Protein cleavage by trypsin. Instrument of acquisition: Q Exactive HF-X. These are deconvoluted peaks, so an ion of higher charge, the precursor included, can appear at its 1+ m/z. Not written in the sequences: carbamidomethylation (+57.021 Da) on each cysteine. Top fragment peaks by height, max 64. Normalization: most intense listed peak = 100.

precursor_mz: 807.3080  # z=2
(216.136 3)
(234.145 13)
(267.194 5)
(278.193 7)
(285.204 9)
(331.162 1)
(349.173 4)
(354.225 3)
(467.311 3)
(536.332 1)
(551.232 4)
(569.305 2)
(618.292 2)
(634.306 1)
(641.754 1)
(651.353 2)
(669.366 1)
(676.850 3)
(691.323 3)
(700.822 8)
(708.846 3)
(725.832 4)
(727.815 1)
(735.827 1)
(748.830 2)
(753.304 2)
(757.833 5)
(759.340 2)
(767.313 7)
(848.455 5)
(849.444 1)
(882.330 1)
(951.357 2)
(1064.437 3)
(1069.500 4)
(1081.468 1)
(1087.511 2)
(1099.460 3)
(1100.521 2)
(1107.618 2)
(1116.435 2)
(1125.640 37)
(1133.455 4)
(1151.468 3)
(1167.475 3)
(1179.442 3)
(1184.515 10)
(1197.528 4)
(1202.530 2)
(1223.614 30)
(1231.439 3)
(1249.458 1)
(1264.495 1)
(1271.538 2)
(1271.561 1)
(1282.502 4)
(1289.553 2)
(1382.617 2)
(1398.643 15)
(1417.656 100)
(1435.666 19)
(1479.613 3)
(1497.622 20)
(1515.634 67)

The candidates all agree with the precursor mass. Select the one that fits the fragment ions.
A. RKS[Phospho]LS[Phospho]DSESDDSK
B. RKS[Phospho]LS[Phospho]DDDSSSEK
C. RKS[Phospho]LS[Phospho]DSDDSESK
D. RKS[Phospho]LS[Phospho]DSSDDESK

A fits best. Matched b and y fragment ions: 6 for A, 3 for B, 4 for C and 4 for D.

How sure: 98%
Fragment ions: 234.15 (y2), 349.17 (y3), 551.23 (y5), 767.31 (y7), 882.33 (y8), 285.20 (b2), 216.14 (y2-H2O), 331.16 (y3-H2O), 951.36 (y9-H3PO4), 1064.44 (y10-H3PO4), 1231.44 (y11-H3PO4), 267.19 (b2-H2O), 354.23 (b3-H3PO4), 467.31 (b4-H3PO4), 634.31 (b5-H3PO4), 1167.48 (b10-H3PO4), 1282.50 (b11-H3PO4), 641.75 (b11-H3PO4^2+)